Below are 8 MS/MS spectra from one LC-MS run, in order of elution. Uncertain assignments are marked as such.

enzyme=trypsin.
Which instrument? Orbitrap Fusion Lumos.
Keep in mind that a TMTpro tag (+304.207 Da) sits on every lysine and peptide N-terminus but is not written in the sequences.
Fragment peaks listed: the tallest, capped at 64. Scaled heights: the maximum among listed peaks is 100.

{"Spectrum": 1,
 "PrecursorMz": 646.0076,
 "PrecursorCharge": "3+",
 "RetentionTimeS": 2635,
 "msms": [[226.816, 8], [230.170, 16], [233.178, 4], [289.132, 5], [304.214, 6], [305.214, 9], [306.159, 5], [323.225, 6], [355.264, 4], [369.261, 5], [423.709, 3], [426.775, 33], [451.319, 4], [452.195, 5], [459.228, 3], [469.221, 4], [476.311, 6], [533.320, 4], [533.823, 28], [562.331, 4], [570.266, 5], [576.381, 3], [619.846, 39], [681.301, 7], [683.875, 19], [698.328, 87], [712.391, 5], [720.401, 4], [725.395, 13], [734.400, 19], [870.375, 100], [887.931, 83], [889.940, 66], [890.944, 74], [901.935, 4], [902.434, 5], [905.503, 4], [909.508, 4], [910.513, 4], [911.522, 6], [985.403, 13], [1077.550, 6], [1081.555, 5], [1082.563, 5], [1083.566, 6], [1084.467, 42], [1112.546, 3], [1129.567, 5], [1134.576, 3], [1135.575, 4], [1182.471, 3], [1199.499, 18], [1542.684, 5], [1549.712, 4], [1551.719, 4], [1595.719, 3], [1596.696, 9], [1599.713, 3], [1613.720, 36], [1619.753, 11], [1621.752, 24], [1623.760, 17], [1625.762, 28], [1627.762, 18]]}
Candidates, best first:
#1 KDVDGDQTYMR	99%
Molecular formula: C70[13C]14H136N18[15N]4O27S
Matched intensity: 47%
Measured neutral mass: 1935.001 Da
Peak labels:
289.132  y2-NH3
305.214  intact tag
306.159  y2
369.261  b1++
426.775  b2++
452.195  y3-NH3
469.221  y3
476.311  b3++
533.823  b4++
562.331  b5++
570.266  y4
619.846  b6++
681.301  y5-NH3
683.875  b7++
698.328  y5
725.395  b8-H2O++
734.400  b8++
870.375  y7
985.403  y8
1084.467  y9
1182.471  y10-NH3
1199.499  y10

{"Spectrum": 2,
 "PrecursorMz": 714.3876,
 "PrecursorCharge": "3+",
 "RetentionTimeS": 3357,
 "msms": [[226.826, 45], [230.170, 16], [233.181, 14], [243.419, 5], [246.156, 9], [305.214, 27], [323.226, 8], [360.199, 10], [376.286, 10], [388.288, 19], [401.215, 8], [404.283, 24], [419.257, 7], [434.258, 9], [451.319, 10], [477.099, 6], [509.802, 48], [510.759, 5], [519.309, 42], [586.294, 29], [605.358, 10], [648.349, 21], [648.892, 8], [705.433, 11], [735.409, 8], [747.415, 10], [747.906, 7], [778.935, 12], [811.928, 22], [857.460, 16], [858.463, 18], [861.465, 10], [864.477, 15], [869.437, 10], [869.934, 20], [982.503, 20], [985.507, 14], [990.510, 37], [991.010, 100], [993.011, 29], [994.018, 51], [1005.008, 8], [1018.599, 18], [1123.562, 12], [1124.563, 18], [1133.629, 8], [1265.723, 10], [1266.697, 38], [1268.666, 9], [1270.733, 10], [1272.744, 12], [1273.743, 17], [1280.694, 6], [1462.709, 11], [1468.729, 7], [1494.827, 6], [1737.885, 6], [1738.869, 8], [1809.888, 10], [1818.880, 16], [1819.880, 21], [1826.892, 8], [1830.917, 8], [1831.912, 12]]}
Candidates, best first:
#1 VN(+0.98)EVNFDKPENAR	99%
Molecular formula: C81[13C]14H151N21[15N]4O30
Matched intensity: 30%
Measured neutral mass: 2140.141 Da
Peak labels:
246.156  y2
305.214  intact tag
360.199  y3
376.286  a1
404.283  b1
509.802  y6++
519.309  b2
586.294  y5
648.349  b3
747.415  b4
811.928  y11++
861.465  b5
869.437  y12++
1018.599  y6
1123.562  b7
1133.629  y7
1280.694  y8
1737.885  y12

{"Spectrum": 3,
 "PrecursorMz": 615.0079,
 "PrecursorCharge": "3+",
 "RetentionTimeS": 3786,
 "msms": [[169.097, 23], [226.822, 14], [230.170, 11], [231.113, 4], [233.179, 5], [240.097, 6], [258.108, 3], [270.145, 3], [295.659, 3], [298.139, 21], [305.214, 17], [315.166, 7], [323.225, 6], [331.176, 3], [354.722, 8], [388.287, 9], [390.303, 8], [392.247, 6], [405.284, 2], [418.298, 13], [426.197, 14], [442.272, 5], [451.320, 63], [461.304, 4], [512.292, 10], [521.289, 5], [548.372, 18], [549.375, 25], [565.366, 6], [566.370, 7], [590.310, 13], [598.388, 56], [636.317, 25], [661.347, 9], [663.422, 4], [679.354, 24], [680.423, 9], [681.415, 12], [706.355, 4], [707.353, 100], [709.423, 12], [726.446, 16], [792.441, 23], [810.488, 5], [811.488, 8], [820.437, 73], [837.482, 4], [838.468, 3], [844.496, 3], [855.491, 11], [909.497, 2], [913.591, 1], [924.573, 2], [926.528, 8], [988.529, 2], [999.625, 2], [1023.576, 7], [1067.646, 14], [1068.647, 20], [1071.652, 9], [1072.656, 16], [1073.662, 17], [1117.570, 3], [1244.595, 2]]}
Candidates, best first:
#1 SES(+27.99)AIPAEQFK	85%
Molecular formula: C70[13C]14H133N15[15N]4O26
Matched intensity: 63%
Measured neutral mass: 1842.002 Da
Peak labels:
169.097  internal PA
240.097  internal EQ-H2O
258.108  internal EQ
298.139  internal PAE
305.214  intact tag
392.247  b1
426.197  internal PAEQ
451.320  y1
512.292  y6++
521.289  b2
598.388  y2
636.317  b3
679.354  a4
707.353  b4
709.423  y3-NH3
726.446  y3
792.441  a5
820.437  b5
837.482  y4-H2O
838.468  y4-NH3
855.491  y4
909.497  y5-NH3
926.528  y5
988.529  b7
1023.576  y6
1117.570  b8

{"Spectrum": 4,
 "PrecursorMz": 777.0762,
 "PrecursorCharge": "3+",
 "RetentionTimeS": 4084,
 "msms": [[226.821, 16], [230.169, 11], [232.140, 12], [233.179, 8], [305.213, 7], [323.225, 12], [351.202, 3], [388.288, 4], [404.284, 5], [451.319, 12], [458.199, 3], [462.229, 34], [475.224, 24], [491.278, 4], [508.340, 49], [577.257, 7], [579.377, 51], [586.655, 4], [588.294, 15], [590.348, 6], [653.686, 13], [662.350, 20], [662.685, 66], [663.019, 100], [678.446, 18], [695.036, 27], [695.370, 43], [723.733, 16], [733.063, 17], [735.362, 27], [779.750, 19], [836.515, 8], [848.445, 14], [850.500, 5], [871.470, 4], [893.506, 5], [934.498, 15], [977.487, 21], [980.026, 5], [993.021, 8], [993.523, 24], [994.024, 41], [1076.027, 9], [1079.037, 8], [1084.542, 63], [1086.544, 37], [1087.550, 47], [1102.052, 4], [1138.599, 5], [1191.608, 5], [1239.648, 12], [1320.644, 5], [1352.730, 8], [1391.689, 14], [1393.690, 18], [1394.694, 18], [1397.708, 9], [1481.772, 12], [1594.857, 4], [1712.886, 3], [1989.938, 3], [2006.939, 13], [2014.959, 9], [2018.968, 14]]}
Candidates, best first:
#1 N(-17.03)GEFIEITEKDTEGR	70%
Measured neutral mass: 2328.207 Da
Peak labels:
232.140  y2
305.213  intact tag
462.229  y4
577.257  y5
588.294  b3
735.362  b4
848.445  b5
871.470  y12++
934.498  b11++
977.487  b6
1138.599  y7
1191.608  b8
1239.648  y8
1352.730  y9
1481.772  y10
1594.857  y11

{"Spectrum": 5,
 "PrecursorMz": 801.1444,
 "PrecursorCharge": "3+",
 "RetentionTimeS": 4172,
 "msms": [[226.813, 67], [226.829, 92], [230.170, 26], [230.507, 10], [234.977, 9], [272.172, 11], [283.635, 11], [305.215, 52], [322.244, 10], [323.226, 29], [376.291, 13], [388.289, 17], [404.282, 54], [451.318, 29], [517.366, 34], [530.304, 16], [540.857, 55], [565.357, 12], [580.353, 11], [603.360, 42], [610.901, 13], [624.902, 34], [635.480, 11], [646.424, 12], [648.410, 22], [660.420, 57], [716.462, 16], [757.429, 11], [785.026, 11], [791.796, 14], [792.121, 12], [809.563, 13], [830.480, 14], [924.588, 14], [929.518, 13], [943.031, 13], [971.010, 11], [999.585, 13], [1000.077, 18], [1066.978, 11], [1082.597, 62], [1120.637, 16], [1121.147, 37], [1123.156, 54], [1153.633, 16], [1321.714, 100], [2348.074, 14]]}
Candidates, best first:
#1 VIMKPAAPGT(+27.99)GVIAGGAVR	35%
Measured neutral mass: 2400.411 Da
Peak labels:
305.215  intact tag
376.291  a1
404.282  b1
517.366  b2
530.304  y6
540.857  b4++
624.902  b6++
648.410  b3
660.420  b7++
830.480  b11++
943.031  y17++
999.585  y18++
1082.597  y12
1153.633  y13
1321.714  y15

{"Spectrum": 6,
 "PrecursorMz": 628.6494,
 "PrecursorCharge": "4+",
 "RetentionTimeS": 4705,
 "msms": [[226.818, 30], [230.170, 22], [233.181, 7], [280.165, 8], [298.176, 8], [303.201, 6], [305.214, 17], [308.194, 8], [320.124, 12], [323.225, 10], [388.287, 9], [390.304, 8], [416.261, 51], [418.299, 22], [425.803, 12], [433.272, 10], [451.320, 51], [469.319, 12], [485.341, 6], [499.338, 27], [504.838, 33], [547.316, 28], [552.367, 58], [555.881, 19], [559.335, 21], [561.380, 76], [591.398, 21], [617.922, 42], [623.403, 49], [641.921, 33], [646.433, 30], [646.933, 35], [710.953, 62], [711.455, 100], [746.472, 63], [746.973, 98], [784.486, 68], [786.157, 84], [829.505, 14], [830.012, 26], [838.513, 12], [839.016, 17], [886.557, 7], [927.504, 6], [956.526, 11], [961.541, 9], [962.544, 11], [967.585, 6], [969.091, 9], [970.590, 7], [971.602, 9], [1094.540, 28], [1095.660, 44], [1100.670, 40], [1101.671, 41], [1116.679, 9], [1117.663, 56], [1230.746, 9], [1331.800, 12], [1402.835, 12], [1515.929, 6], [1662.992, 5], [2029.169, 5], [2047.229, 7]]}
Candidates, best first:
#1 KSIALIGEAPSIVATK isolated at M+1	99%
Molecular formula: C96[13C]21H203N21[15N]6O31
Matched intensity: 49%
Species: Bdellovibrio bacteriovorus
Measured neutral mass: 2510.568 Da (M+1 peak)
Peak labels:
280.165  internal PSI-H2O
298.176  internal PSI
303.201  y3-H2O++
305.214  intact tag
451.320  y1
469.319  b3++
504.838  b4++
552.367  y2
561.380  b5++
617.922  b6++
623.403  y3
646.433  b7++
646.933  b7++ 13C
710.953  b8++
711.455  b8++ 13C
746.472  b9++
746.973  b9++ 13C
829.505  b11-H2O++
830.012  b11-H2O++ 13C
838.513  b11++
839.016  b11++ 13C
971.602  b14-NH3++

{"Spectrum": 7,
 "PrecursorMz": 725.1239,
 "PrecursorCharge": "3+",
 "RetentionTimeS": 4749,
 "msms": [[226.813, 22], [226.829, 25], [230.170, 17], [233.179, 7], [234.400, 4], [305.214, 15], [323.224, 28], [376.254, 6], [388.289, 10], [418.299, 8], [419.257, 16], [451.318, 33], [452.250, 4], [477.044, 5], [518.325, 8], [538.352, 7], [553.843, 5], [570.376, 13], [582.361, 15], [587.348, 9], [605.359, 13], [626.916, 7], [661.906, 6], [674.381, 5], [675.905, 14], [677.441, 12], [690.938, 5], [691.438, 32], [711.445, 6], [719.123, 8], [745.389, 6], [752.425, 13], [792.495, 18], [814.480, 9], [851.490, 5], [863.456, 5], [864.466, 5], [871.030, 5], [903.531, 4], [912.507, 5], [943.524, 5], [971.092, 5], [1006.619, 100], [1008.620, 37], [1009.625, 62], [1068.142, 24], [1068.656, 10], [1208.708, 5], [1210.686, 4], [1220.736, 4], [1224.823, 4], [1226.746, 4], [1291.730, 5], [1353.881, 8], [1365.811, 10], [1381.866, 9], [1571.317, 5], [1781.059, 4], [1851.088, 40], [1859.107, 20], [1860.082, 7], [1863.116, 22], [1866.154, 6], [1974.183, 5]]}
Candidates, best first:
#1 AKPVLLEPIMK plus a sodium ion in place of a proton (+21.982 Da), site not determined	90%
Measured neutral mass: 2172.350 Da
Peak labels:
305.214  intact tag
376.254  b1
451.318  y1
582.361  y2
691.438  b7++
719.123  parent-H2O+++
792.495  y4
943.524  y5
1353.881  a7
1365.811  y9
1381.866  b7

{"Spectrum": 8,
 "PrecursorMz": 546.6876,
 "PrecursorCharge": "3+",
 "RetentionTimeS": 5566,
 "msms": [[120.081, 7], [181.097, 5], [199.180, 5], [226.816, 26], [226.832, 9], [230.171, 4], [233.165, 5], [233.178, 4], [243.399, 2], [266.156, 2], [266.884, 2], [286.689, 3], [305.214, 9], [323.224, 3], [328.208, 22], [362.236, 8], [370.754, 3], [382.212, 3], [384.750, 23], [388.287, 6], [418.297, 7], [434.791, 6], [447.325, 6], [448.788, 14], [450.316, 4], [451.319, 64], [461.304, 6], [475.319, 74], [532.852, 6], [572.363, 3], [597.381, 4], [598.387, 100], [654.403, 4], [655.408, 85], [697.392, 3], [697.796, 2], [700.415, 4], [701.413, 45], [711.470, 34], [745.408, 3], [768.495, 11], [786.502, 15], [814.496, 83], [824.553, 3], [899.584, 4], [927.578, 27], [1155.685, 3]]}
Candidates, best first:
#1 GIPT(+27.99)LLLFK	90%
Molecular formula: C67[13C]14H134N12[15N]4O18
Matched intensity: 62%
Measured neutral mass: 1637.041 Da
Peak labels:
120.081  imm F
305.214  intact tag
362.236  b1
447.325  a2
451.319  y1
475.319  b2
598.387  y2
701.413  b4
711.470  y3
786.502  a5
814.496  b5
824.553  y4
899.584  a6
927.578  b6